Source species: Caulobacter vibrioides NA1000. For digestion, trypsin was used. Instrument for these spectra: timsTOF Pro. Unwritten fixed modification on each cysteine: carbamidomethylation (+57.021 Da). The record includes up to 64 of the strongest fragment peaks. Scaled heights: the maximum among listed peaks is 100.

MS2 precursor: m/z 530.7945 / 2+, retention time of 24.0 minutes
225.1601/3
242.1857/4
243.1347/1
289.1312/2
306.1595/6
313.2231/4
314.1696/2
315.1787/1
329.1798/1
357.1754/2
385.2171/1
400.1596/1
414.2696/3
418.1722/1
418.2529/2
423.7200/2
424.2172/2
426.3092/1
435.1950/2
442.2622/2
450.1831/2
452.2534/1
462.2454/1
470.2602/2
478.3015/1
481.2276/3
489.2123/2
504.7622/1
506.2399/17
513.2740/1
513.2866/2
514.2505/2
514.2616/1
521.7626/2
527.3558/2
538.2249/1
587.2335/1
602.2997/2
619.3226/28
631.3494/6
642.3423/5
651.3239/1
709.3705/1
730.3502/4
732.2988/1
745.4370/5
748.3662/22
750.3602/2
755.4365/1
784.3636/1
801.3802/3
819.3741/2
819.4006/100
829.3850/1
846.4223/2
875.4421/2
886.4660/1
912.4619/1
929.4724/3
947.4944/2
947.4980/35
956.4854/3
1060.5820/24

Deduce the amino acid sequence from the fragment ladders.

The 2+ precursor ion, m/z 530.7945, has neutral mass 1059.574 Da.

Reading the y ions from the C-terminus, with water plus a proton (19.018) as the start:
y2 306.1595: +287.1417 = a gap consistent with M + R, or T + W
y4 506.2399: +200.0804 = a gap consistent with A + E
y5 619.3226: +113.0827 = L/I
y6 748.3662: +129.0436 = E
y7 819.4006: +71.0344 = A
y8 947.4980: +128.0974 = K
Delta mass, final y ion to intact peptide (MH+): 113.08 = L/I

b ions read from the N-terminal end; the starting point is a proton (1.007):
b2 242.1857: +241.1784 = a gap consistent with K + L/I
b3 313.2231: +71.0374 = A
b4 442.2622: +129.0391 = E
b 755.4365: +313.1743 = unidentified residues
b 886.4660: +131.0295 = M
From the last b ion to the whole peptide (MH+, less water): 156.11 = R

That gives LKAEL[200.0804]MR; these steps do not settle the rest. L = Leu or Ile.

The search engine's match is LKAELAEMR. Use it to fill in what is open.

200.0804 Da is AE, whose residues add up to 200.080.
The whole peptide comes to 1059.575 Da, against 1059.574 measured.

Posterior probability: 99%
Peak identities:
y7	819.40
y8	947.50
y5	619.32
prec	1060.58
y6	748.37
y4	506.24
y2	306.16
b3	313.22
y6-H2O	730.35
b2	242.19
a4	414.27
b2-NH3	225.16
b4	442.26
AEL internal	314.17
y5-NH3	602.30
y2-NH3	289.13
y4-NH3	489.21
b7	755.44
KAE internal	329.18
y3-NH3	418.17
b8	886.47
EL internal	243.13